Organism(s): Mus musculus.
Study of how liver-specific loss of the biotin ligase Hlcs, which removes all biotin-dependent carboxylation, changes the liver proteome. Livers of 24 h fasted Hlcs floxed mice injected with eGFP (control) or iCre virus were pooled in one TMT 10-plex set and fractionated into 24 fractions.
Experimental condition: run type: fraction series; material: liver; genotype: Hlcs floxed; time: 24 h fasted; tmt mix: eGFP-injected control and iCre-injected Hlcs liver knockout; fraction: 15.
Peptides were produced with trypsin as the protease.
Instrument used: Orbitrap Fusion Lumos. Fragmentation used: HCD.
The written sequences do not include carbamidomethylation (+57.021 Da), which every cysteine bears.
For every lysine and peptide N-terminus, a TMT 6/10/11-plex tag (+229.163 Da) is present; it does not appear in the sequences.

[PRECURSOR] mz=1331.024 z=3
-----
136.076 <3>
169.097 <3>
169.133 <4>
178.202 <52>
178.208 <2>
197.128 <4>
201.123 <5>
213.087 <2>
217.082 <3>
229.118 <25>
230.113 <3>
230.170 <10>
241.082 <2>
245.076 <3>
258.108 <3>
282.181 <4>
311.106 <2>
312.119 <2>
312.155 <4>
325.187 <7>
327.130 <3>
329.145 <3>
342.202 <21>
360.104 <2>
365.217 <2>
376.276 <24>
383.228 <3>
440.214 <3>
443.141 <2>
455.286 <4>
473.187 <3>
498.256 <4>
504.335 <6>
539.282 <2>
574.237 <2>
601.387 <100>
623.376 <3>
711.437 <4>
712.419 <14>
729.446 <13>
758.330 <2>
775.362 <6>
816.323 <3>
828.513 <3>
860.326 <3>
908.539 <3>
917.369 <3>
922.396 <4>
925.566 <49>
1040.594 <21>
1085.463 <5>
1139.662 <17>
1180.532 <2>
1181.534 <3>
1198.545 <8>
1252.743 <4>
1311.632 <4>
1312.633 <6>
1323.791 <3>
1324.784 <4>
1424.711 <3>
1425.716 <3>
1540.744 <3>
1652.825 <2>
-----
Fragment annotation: {"376.276": "y1", "504.335": "y2", "601.387": "y3", "729.446": "y4", "828.513": "y5", "925.566": "y6", "1040.594": "y7", "1139.662": "y8", "1252.743": "y9", "1323.791": "y10", "711.437": "y4-H2O", "712.419": "y4-NH3", "908.539": "y6-NH3", "169.097": "internal PA", "169.133": "internal PV-CO", "197.128": "internal PV", "201.123": "internal ID-CO", "213.087": "internal DP", "217.082": "internal TD", "229.118": "internal ID", "230.113": "internal TQ", "245.076": "internal DE", "258.108": "internal QE", "282.181": "internal LPA", "311.106": "internal YM[Oxidation]", "312.155": "internal VDP", "325.187": "internal PVQ", "329.145": "internal QEA", "342.202": "internal IID", "360.104": "internal DED", "383.228": "internal PALT", "440.214": "internal DPVQ", "455.286": "internal LIID", "473.187": "internal IDED", "498.256": "internal PALTD", "136.076": "imm(Y)", "230.170": "cleaved tag", "1324.784": "y10 iso1"}
Leading candidate: LLPALTDNYM[Oxidation]YLIIDEDTQEAAIVDPVQPQK
Confidence in the match: 0.85
Elemental formula: C174[13C]8H290N38[15N]2O57S; Intensity explained: 74%; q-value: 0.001; From protein: Hydroxyacylglutathione hydrolase, mitochondrial (Hagh, Q99KB8); Peptide ends: one end was not made by the enzyme; Order taken from the database: L1-A21